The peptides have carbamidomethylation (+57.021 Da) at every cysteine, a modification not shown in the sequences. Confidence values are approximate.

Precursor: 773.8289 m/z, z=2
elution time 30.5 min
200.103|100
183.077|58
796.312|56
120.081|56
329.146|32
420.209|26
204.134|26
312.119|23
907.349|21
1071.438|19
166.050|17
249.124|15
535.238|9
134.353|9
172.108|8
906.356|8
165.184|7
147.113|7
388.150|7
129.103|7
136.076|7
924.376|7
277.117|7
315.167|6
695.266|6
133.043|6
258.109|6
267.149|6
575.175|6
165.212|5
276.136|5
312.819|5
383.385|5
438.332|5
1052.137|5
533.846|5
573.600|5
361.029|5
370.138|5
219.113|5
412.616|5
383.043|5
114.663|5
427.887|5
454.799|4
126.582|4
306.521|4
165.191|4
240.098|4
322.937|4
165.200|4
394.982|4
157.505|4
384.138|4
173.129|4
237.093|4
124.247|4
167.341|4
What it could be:
- AQEFFQTCDSEGK [0.99]
Modifications: only the fixed ones
Precursor mass error: +1.7 ppm
Intensity explained: 74%
Bond coverage: 10 of 12
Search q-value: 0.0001
Protein: EF-hand calcium-binding domain-containing protein 4B (Cracr2a, Q3UP38)
Residues: 49-61
Observed mass: 1545.643 Da
Residues whose order the peaks leave open: A1-Q2, S10-E11
Marked peaks: 120.081 = immonium F | 129.103 = y1-H2O | 133.043 = immonium C(cam) | 147.113 = y1 | 172.108 = a2 | 183.077 = b2-NH3 | 200.103 = b2 | 204.134 = y2 | 240.098 = internal QE-H2O | 249.124 = internal EF-CO | 258.109 = internal QE | 276.136 = internal FQ | 277.117 = internal EF | 312.119 = b3-NH3 | 315.167 = y3-H2O | 329.146 = b3 | 420.209 = y4 | 535.238 = y5 | 695.266 = y6 | 796.312 = y7 | 906.356 = y8-H2O | 907.349 = y8-NH3 | 924.376 = y8 | 1071.438 = y9

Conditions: Sample: Mus musculus. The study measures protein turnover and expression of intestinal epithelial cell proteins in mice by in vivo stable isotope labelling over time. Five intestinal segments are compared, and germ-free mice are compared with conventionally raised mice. Sample details: fraction: SAX fraction pH 3. Proteins were cut into peptides with trypsin. Ions fragmented via HCD.